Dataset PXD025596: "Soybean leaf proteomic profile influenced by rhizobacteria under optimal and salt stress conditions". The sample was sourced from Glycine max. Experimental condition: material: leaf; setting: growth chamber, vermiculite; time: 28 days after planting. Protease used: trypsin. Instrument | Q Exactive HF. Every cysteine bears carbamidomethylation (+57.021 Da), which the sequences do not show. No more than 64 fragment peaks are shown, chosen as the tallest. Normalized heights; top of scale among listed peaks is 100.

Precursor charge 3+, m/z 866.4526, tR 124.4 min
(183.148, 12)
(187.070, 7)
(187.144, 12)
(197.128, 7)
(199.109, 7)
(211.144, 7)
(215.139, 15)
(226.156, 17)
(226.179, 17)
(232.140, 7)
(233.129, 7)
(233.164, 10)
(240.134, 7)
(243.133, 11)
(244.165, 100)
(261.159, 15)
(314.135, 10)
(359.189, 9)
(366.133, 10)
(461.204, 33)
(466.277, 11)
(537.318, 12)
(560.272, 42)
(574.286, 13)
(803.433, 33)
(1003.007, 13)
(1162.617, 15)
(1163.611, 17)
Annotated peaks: 183.148 = a2, 211.144 = b2, 226.156 = y2-H2O, 244.165 = y2, 314.135 = internal-PTD, 359.189 = y3, 461.204 = internal-PTDF, 560.272 = internal-PAYLD, 574.286 = b5, 803.433 = y7, 1162.617 = y10, 1163.611 = y10+i
ID: IPTDFISESFGLKPYVPAYLDPK
Assignment confidence: 0.90
PTMs: none; Molecular formula: C125H185N25O35; Intensity explained: 65%; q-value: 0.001; Neutral mass: 2596.336 Da; Residues whose order the peaks leave open: I1-P2, T3-F5, I6-K13, P14-V16, P17-L20, P22-K23